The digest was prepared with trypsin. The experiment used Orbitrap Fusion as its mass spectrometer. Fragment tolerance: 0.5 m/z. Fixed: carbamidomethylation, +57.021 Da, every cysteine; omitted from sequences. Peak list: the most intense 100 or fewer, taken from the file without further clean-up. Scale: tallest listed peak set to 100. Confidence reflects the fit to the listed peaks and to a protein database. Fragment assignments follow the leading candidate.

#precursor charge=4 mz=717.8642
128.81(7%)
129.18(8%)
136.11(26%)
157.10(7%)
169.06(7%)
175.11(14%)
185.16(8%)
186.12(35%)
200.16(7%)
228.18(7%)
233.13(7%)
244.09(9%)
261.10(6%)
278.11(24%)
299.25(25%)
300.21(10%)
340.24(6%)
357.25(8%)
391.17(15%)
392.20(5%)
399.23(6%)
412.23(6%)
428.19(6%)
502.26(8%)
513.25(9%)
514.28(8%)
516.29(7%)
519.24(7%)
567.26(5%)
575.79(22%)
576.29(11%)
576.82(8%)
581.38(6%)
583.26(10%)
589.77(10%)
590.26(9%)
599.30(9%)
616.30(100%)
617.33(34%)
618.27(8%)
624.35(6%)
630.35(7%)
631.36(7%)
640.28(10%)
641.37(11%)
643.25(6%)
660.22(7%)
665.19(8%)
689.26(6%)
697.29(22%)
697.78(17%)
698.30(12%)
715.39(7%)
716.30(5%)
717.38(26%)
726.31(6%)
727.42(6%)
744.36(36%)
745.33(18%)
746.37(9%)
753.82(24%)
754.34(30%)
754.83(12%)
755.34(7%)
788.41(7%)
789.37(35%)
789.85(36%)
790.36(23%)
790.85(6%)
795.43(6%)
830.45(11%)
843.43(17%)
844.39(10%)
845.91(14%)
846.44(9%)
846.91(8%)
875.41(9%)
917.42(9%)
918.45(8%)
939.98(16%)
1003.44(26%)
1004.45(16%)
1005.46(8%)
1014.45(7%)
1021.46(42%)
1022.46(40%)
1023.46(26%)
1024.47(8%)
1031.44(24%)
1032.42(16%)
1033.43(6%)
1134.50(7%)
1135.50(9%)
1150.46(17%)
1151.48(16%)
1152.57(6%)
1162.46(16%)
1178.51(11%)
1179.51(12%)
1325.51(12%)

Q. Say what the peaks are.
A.
175.11: y1
744.36: y7
843.43: y8
1003.44: y9
1150.46: y10
575.79: y10++
640.28: y11++
697.78: y12++
754.34: y13++
789.85: y14++
845.91: y15++
278.11: b2
391.17: b3
715.39: b6
917.42: b8
1031.44: b9
516.29: b9++
1178.51: b10
589.77: b10++
795.43: b14++
157.10: y1-H2O
726.31: y7-H2O
727.42: y7-NH3
261.10: b2-NH3
1014.45: b9-NH3
599.30: b5-NH3 or y6-NH3
616.30: y6 or b5
136.11: immonium Y
392.20: b3 iso1
745.33: y7 iso1
844.39: y8 iso1
1004.45: y9 iso1
1032.42: b9 iso1
1151.48: y10 iso1

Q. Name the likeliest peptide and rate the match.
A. YNLKPVSDNFLALNEFCVKPASADR
Confidence: firm
Also possible: nothing close

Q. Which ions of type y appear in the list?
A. y1, y7, y8, y9, y10, y11, y12, y13, y14 and y15.

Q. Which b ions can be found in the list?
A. b2, b3, b6, b8, b9, b10 and b14.

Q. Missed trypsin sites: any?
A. No, none.